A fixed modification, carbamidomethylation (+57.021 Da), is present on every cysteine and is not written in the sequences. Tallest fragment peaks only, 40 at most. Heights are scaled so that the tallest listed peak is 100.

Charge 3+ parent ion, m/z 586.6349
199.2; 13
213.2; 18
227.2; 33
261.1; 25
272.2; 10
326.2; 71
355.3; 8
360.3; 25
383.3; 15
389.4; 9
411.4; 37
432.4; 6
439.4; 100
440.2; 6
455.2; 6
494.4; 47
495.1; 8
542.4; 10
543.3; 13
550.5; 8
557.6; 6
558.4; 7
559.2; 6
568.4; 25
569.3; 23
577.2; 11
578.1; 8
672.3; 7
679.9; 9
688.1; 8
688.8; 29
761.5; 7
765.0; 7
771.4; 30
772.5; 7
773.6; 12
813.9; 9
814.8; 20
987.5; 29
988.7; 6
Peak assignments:
761.5 → y7
987.5 → y9 +PE
494.4 → y9²⁺
558.4 → y10²⁺ +Q
688.8 → y12²⁺ +PY
773.6 → y14²⁺ +AV
213.2 → b2 +IV
383.3 → b4 +AV
771.4 → b7 +PYQ
672.3 → y6-H2O
355.3 → a4
813.9 → b15²⁺ or y15-H2O²⁺
772.5 → b7 13C
988.7 → y9 13C
Possible sequences:
#1 IVAVPYQPEASGHYNL - 90%
Formula: C81H120N20O24
Share of listed intensity explained: 31%
Bonds covered: 5 of 15
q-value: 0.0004
From protein: Regulator of nucleoside diphosphate kinase (rnk, Q1D5H4)
Position in protein: 123-138
Observed mass: 1756.883 Da

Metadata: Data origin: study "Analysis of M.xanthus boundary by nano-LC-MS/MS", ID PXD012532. The sample under study is from Myxococcus xanthus DK 1622. The digesting enzyme was trypsin. Instrument: LTQ Orbitrap Velos, CID. The fragment scans are low resolution (about ±0.5 m/z).